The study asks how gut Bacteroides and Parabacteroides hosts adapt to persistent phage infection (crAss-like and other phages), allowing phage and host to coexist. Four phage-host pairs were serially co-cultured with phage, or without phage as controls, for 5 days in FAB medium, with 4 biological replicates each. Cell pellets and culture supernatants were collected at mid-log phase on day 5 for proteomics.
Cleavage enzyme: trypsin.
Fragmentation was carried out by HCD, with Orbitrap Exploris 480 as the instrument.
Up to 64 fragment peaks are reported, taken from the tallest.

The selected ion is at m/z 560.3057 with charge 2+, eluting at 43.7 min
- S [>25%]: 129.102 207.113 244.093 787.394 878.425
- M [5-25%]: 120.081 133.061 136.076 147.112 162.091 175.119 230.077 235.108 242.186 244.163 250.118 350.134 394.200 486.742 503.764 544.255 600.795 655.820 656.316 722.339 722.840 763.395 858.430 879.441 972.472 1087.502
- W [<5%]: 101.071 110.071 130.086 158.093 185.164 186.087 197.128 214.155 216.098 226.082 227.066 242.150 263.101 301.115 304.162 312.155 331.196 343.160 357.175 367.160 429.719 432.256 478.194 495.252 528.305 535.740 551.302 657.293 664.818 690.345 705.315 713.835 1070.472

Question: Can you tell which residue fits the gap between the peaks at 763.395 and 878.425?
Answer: Observed 115.030, residue mass 115.027, matched to asparagine (N) with deamidation.

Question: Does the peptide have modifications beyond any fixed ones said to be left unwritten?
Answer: Yes, the peptide carries deamidation on N3.

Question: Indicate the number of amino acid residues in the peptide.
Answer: 10 amino acid residues.

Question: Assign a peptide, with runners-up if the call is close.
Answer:
#1 LKN(+0.98)GFEVSPK, 99%

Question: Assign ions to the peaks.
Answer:
m/z 120.081: imm F
m/z 129.102: y1-H2O
m/z 130.086: y1-NH3
m/z 147.112: y1
m/z 242.186: b2
m/z 244.163: y2
m/z 331.196: y3
m/z 429.719: b8-H2O++
m/z 495.252: y9-NH3++
m/z 503.764: y9++
m/z 551.302: prec-H2O++
m/z 690.345: b6
m/z 763.395: y7
m/z 858.430: b8-H2O
m/z 878.425: y8

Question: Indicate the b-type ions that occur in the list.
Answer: b2 and b6.

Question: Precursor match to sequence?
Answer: Since the calculated m/z is 560.3059, the error works out to -0.3 ppm.

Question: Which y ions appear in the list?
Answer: y1, y2, y3, y7, y8 and y9.

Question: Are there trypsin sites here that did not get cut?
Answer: 1 (after K2).